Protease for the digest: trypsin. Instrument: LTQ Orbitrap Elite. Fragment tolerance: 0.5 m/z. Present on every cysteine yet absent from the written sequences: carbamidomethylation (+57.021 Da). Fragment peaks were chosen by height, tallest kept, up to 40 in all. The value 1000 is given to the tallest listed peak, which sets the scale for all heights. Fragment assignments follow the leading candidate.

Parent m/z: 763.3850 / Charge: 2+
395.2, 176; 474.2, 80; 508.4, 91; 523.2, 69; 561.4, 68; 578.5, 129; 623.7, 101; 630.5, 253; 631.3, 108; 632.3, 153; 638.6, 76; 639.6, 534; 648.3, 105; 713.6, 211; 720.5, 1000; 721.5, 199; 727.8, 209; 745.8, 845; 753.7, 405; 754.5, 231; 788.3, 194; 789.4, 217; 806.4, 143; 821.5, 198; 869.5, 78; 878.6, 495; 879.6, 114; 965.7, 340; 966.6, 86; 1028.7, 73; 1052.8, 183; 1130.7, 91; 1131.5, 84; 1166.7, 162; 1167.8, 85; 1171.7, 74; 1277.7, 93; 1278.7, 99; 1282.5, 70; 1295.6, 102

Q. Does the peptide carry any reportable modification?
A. Yes, namely a heavy SILAC label on R14.

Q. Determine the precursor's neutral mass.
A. Multiplying (m/z − 1.00728) by 2 gives a neutral mass of 1524.755 Da.

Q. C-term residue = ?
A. Arginine, i.e. R.

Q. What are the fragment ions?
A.
395.2 y_3
474.2 b_4
508.4 y_4
561.4 b_5
639.6 y_12-H2O^2
648.3 b_6
720.5 y_6
721.5 y_6 iso1
788.3 b_8-H2O
789.4 b_8-NH3
806.4 b_8
821.5 y_7
878.6 y_8
879.6 y_8 iso1
965.7 y_9
966.6 y_9 iso1
1166.7 y_11
1167.8 y_11 iso1
1277.7 y_12-H2O
1278.7 y_12-NH3
1295.6 y_12

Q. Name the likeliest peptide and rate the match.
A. VMENSSGTPDILTR[Label:13C(6)] 0.99

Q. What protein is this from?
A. Aurora kinase B (AURKB, Q96GD4), residues 57 to 70.

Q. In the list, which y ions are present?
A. y3, y4, y6, y7, y8, y9, y11 and y12.

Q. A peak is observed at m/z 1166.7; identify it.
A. The ion at m/z 1166.7 is y_11, corresponding to the last 11 residues (NSSGTPDILTR), charge 1+.